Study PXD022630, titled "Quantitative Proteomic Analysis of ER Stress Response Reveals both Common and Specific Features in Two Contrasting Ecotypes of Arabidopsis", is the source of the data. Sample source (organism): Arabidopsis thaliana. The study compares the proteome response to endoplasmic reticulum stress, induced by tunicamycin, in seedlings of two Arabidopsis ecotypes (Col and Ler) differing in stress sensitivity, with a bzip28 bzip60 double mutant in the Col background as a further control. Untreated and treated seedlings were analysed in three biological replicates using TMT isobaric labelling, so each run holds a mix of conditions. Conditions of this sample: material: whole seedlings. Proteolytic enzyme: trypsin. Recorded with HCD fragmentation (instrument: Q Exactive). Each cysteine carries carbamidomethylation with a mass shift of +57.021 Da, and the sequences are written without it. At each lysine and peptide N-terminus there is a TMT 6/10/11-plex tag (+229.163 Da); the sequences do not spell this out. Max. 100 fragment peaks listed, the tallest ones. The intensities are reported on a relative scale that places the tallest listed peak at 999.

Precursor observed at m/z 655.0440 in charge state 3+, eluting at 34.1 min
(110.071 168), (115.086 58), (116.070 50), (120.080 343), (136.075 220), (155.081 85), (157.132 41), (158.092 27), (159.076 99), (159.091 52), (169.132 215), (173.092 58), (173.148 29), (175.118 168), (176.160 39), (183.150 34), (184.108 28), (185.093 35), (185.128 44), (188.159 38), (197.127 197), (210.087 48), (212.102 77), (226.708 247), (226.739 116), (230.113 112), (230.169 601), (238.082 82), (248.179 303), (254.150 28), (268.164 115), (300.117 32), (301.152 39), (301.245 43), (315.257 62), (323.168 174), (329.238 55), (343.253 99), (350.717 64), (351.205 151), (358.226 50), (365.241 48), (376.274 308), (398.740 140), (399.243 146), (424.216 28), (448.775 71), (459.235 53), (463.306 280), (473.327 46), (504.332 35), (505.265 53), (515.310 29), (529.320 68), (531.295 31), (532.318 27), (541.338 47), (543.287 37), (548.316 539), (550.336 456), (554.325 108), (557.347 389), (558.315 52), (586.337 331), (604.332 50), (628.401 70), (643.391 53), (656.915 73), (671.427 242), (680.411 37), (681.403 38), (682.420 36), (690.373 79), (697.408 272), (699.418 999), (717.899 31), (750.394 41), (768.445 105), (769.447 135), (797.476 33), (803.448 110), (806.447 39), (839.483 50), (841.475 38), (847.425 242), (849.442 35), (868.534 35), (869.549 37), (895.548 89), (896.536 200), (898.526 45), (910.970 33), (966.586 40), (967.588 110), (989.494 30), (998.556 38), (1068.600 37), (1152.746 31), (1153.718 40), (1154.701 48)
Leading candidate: IGEGIPVATGAAFSSK
Reliability: secure
Runners-up: -
Modifications: only the fixed ones; Share of listed intensity explained: 42%; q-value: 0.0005; Neutral mass: 1962.110 Da; Termini: one end was not made by the enzyme
Peaks accounted for: 120.080 -> immonium F | 212.102 -> ATG-H2O internal | 230.113 -> ATG internal | 230.169 -> tag ion | 268.164 -> GIP internal | 301.152 -> ATGA internal | 315.257 -> a1 | 343.253 -> b1 | 376.274 -> y1 | 463.306 -> y2 | 529.320 -> b3 | 532.318 -> y3-H2O | 550.336 -> y3 | 586.337 -> b4 | 671.427 -> a5 | 680.411 -> y12-H2O^2 | 681.403 -> b5-H2O | 697.408 -> y4 | 699.418 -> b5 | 717.899 -> y13^2 | 768.445 -> y5 | 839.483 -> y6 | 895.548 -> b7 | 966.586 -> b8 | 1068.600 -> y9